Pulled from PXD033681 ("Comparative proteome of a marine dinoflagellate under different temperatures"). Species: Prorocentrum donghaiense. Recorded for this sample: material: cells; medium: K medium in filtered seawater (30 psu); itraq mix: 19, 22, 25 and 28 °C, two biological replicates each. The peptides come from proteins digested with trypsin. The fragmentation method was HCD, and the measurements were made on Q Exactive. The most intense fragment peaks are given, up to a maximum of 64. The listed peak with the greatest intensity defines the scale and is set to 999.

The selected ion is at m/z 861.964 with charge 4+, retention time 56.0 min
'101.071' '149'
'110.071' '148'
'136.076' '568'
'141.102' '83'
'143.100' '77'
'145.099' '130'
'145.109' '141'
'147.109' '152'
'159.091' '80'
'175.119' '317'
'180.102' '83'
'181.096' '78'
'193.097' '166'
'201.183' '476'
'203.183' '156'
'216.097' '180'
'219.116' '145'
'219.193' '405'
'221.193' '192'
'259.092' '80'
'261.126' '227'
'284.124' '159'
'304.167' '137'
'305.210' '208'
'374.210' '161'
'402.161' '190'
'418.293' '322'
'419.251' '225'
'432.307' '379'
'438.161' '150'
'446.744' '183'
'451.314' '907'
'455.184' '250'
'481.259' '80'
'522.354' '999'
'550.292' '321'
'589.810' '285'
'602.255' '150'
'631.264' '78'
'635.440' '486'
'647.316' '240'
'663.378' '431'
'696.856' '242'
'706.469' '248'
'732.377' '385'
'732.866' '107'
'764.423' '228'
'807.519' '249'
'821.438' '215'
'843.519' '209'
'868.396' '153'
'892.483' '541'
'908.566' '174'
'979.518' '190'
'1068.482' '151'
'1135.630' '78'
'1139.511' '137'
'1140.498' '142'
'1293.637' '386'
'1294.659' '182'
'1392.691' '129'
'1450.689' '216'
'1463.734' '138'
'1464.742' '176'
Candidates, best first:
#1 (+304.21)-NMITGASQADVALIM(+15.99)VPADGNFTTAIAK(+304.21) [more likely than not]
#2 (+304.21)-NMITGASQADVALIMVLADGNFTTAIAK(+304.21) [less likely]
More than one peptide fits the precursor and some of the fragments.
Precursor neutral mass: 3443.827 Da
Annotated peaks (best match): [(522.354, "y(2)"), (451.314, "y(1)"), (892.483, "b(6)"), (635.440, "y(3)"), (663.378, "b(3)"), (1293.637, "b(10)"), (550.292, "b(2)"), (455.184, "internal PADGN"), (807.519, "y(5)"), (706.469, "y(4)"), (764.423, "b(4)"), (419.251, "b(1)"), (821.438, "b(5)"), (305.210, "whole tag"), (402.161, "internal SQAD"), (979.518, "b(7)"), (216.097, "internal GAS"), (1464.742, "b(12) 13C"), (908.566, "y(6)"), (374.210, "internal LIM(+15.99)"), (284.124, "internal PAD"), (602.255, "internal PADGNF"), (101.071, "Q immonium"), (1463.734, "b(12)"), (1392.691, "b(11)")]